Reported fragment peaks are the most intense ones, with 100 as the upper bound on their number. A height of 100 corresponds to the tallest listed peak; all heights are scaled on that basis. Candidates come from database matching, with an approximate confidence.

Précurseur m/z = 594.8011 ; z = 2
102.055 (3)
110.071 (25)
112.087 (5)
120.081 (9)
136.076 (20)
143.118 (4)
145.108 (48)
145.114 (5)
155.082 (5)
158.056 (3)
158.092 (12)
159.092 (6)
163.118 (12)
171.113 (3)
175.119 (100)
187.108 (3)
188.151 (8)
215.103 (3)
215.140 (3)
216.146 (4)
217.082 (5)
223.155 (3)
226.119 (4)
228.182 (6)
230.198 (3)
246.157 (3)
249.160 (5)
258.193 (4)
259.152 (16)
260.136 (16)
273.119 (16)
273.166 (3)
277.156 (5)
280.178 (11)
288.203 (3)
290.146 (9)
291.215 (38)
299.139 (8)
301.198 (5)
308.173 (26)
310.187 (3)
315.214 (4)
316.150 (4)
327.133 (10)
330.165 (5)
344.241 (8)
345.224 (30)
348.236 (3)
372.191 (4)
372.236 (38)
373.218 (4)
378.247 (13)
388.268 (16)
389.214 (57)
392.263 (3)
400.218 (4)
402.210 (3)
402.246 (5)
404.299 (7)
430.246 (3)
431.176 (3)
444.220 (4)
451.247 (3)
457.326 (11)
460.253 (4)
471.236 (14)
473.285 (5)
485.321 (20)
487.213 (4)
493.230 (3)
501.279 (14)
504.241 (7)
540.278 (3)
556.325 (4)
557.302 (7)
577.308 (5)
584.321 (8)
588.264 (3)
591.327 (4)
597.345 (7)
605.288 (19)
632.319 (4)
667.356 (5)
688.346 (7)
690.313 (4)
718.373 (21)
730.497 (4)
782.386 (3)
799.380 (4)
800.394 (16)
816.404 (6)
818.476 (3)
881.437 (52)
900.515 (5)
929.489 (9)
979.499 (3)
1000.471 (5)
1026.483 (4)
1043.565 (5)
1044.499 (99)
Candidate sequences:
* (itraq4)-YYLTDVDR | almost certain
Molecular formula: C51[13C]3H81N12[15N]O17; Theoretical neutral mass: 1187.5944 Da; Intensity explained: 43%; Backbone bonds with an ion: 7 of 7; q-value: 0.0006; Taxon: Mus musculus; Stretches of unproven order: none
Assigned peaks: 175.12 is y1 | 389.21 is y3 | 881.44 is y7 | 145.11 is cleaved tag | 308.17 is b1 | 718.37 is y6 | 136.08 is immonium Y | 605.29 is y5 | 800.39 is b5 | 273.12 is y2-NH3 | 471.24 is b2 | 158.09 is y1-NH3 | 280.18 is a1 | 290.15 is y2 | 584.32 is b3 | 504.24 is y4 | 112.09 is immonium R-NH3 | 667.36 is b4-H2O | 330.17 is internal-LTD | 372.19 is y3-NH3 | 556.33 is a3 | 316.15 is internal-TDV | 487.21 is y4-NH3 | 431.18 is internal-TDVD | 588.26 is y5-NH3 | 782.39 is b5-H2O | 493.23 is internal-YLTD

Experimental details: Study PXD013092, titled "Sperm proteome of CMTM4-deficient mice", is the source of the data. Organism: Mus musculus. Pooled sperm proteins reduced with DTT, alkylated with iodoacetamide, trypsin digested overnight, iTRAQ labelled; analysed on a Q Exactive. Recorded for this sample: material: sperm; itraq mix: Cmtm4 knockout and wild type. Protein cleavage by trypsin. Instrument for these spectra: Q Exactive.